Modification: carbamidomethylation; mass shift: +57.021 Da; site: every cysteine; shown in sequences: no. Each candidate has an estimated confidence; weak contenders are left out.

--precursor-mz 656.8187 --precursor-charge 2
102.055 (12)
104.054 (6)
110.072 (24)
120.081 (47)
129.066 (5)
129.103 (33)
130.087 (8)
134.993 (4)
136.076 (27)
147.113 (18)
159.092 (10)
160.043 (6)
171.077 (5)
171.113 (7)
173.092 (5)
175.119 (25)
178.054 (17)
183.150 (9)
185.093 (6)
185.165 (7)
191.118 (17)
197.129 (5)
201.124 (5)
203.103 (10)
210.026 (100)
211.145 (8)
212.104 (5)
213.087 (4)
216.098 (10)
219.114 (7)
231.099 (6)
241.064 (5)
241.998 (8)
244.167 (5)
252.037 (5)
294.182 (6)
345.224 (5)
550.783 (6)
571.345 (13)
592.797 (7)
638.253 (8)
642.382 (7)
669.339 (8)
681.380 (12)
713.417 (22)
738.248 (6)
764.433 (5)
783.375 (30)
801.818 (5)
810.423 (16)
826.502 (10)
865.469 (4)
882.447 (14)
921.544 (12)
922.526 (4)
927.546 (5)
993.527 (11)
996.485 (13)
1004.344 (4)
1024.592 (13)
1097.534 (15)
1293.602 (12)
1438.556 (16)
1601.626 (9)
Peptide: TNTNVNEAFFR
Probability correct: 99%
Lower-ranked matches: n/a
Modified residues: none; Molecular formula: C57H85N17O19; Calculated monoisotopic mass: 1311.6208 Da; Protein's organism: Acanthamoeba castellanii; Observed mass: 1311.623 Da
Peak labels: 102.055 [imm E], 120.081 [imm F], 175.119 [y(1)], 216.098 [b(2)], 669.339 [y(5)], 783.375 [y(6)], 882.447 [y(7)], 996.485 [y(8)], 1097.534 [y(9)]

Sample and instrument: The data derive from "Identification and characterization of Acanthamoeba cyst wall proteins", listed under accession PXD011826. The sample was obtained from Acanthamoeba castellanii str. Neff. Recorded for this sample: strain: Neff; material: purified mature cyst walls. Cleavage enzyme: trypsin.